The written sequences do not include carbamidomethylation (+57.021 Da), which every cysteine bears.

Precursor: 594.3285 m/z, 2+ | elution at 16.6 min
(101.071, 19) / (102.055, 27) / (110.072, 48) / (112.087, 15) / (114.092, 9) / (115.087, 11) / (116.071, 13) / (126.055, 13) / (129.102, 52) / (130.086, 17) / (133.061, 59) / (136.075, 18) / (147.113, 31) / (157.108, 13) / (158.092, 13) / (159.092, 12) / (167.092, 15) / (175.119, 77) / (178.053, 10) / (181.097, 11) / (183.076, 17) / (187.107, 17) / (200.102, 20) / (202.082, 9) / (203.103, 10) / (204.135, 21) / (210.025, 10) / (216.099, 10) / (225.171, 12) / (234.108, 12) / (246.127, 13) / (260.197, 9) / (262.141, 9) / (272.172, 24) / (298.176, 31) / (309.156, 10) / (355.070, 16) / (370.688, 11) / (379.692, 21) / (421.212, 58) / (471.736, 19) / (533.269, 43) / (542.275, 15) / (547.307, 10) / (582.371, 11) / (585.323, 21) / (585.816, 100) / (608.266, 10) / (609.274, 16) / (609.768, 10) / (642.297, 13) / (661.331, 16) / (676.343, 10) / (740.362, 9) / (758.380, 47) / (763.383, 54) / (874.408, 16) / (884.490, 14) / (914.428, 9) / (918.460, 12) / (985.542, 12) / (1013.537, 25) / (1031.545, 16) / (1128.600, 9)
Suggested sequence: RLQALSSQER
ID confidence: 0.99
Precursor mass error: +0.5 ppm | Matched intensity: 28% | Cleavages seen: 5 of 9 | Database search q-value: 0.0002 | Order not shown by the fragments: Q3-L5, S6-Q8
Assigned peaks: 175.119 -> y1 | 918.460 -> y8 | 1031.545 -> y9 | 582.371 -> b5 | 884.490 -> b8 | 1013.537 -> b9 | 157.108 -> y1-H2O | 158.092 -> y1-NH3 | 985.542 -> a9 | 585.323 -> precursor-H2O(2+) | 585.816 -> precursor-NH3(2+) | 101.071 -> imm. Q | 102.055 -> imm. E | 112.087 -> imm. R-NH3

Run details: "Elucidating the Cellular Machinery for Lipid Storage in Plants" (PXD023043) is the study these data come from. Biological source: Nicotiana benthamiana. Proteolysis was carried out with trypsin. Mass spectrometer used: Q Exactive.